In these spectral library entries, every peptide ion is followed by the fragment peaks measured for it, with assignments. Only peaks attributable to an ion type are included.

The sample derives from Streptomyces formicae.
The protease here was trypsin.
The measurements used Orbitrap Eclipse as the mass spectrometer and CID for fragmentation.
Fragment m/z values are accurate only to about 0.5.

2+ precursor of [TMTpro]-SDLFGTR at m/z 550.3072
175.11 4 y(1)
316.12 6 y(3)-NH3
333.18 2 y(3)
392.14 3 b(1)
463.25 2 y(4)-NH3
480.16 3 y(4)
507.26 88 b(2)
541.33 20 p-H2O++
593.33 100 y(5)
620.30 9 b(3)
708.37 3 y(6)
767.42 21 b(4)
824.48 9 b(5)
907.47 2 b(6)-H2O
925.47 14 b(6)
P(correct): 0.99